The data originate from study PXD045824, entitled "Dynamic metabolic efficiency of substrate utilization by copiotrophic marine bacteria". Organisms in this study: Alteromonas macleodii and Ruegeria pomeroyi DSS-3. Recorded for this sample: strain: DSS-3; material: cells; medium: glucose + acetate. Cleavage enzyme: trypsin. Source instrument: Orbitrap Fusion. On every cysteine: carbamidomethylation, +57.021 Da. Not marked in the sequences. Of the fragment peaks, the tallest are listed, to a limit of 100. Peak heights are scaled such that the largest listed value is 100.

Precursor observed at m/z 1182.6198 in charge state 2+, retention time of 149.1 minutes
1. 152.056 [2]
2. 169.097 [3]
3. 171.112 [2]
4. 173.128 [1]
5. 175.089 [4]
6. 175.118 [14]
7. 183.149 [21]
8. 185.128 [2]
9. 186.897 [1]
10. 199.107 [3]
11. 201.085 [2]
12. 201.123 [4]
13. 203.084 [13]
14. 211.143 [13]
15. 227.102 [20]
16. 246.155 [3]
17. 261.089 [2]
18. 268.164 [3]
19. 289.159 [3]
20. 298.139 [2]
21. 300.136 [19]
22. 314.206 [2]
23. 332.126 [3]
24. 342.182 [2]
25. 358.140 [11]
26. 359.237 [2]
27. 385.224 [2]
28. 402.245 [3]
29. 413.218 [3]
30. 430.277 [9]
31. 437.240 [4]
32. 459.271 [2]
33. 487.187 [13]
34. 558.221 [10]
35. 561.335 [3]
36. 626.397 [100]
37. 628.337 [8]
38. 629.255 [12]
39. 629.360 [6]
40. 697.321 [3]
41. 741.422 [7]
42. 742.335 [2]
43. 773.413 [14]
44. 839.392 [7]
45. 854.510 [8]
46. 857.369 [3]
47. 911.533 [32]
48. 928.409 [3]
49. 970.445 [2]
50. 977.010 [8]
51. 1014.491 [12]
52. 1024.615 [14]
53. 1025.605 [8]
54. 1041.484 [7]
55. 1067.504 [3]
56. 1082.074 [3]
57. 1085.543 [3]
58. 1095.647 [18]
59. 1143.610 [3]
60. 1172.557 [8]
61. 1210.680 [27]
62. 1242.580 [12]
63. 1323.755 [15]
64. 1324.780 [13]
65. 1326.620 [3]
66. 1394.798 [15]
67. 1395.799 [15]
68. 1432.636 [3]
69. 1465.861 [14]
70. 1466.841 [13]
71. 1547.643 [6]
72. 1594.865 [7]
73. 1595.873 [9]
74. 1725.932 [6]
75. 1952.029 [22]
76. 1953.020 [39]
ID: AMPLPEMEAALDALGLDPVALAR [very high, 99%]
Formula: C104H174N26O32S2
Calculated mass: 2363.2229 Da
Species: Ruegeria pomeroyi
Observed mass: 2363.225 Da
Stretches of unproven order: A1-M2, P5-E6, E8-A9, P18-V19
Interpreted peaks:
mz,ion
175.118,y1 +R
246.155,y2 +A
359.237,y3 +L
430.277,y4 +A
626.397,y6 +PV
741.422,y7 +D
854.510,y8 +L
911.533,y9 +G
1024.615,y10 +L
1095.647,y11 +A
1210.680,y12 +D
1323.755,y13 +L
1394.798,y14 +A
1594.865,y16 +EA
1725.932,y17 +M
1952.029,y19 +PE
203.084,b2 +AM
300.136,b3 +P
413.218,b4 +L
970.445,b9
1041.484,b10 +A
175.089,a2
385.224,a4
171.112,int. LG
183.149,int. PL-CO
185.128,int. AL
199.107,int. PE-CO
201.085,int. EA
211.143,int. PL
227.102,int. PE
261.089,int. EM
268.164,int. PVA
332.126,int. MEA
342.182,int. MPL
358.140,int. PEM
437.240,int. PLPE
487.187,int. PEME
558.221,int. PEMEA
629.255,int. PEMEAA
697.321,int. PLPEME
1395.799,y14 13C
1595.873,y16 13C
1953.020,y19 13C
Probable second peptide in the scan: WTLNALVSAEEMGITSANIDEMSAGTNNPEINR (3+), giving y2 289.159, y3 402.245, y5 628.337, y9 1014.491, y11 1172.557, y13 1432.636